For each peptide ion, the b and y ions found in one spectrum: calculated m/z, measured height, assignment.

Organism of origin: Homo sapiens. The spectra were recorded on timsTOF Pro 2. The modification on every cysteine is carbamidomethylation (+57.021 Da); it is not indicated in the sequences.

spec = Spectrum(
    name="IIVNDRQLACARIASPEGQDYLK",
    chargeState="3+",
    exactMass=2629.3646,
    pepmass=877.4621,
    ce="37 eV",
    ms2=[
    (555.314, 47.00, "b5"),
    (723.367, 89.75, "y6"),
    (797.946, 59.81, "b14(2+)"),
    (949.463, 39.31, "y8"),
    (954.510, 100.00, "b17(2+)"),
    (1047.050, 37.60, "b19(2+)"),
    (1104.563, 97.41, "b20(2+)"),
    (1186.095, 46.14, "b21(2+)"),
    (1202.605, 58.11, "y21(2+)")
]
)

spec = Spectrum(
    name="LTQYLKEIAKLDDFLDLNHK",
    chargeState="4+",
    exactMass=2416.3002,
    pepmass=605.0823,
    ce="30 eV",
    ms2=[
    (256.153, 35.69, "y4(2+)"),
    (284.172, 13.31, "y2"),
    (398.215, 11.75, "y3"),
    (443.743, 19.29, "y7(2+)"),
    (506.261, 30.37, "b4"),
    (511.299, 26.17, "y4"),
    (558.770, 25.05, "y9(2+)"),
    (594.853, 17.08, "b10(2+)"),
    (615.312, 30.81, "y10(2+)"),
    (619.345, 27.49, "b5"),
    (626.326, 100.00, "y5"),
    (679.359, 12.41, "y11(2+)"),
    (708.909, 24.61, "b12(2+)"),
    (714.878, 28.61, "y12(2+)"),
    (739.410, 25.49, "y6"),
    (747.440, 20.84, "b6"),
    (766.422, 27.27, "b13(2+)"),
    (835.941, 13.96, "y14(2+)"),
    (839.956, 23.95, "b14(2+)"),
    (876.483, 21.51, "b7"),
    (886.478, 26.17, "y7"),
    (899.989, 35.91, "y15(2+)"),
    (954.012, 20.62, "b16(2+)"),
    (956.531, 24.61, "y16(2+)"),
    (989.567, 11.08, "b8"),
    (1001.505, 12.41, "y8"),
    (1038.062, 22.62, "y17(2+)"),
    (1060.604, 19.51, "b9"),
    (1067.575, 8.65, "b18(2+)"),
    (1116.532, 12.19, "y9"),
    (1136.105, 24.39, "b19(2+)")
]
)

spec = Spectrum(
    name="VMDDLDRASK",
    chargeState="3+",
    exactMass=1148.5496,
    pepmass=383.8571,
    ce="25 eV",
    ms2=[
    (345.201, 36.82, "y6(2+)"),
    (460.228, 100.00, "y8(2+)"),
    (461.283, 68.07, "y4"),
    (525.748, 79.88, "y9(2+)"),
    (576.310, 79.88, "y5"),
    (689.394, 72.22, "y6"),
    (804.421, 83.35, "y7"),
    (919.448, 27.08, "y8")
]
)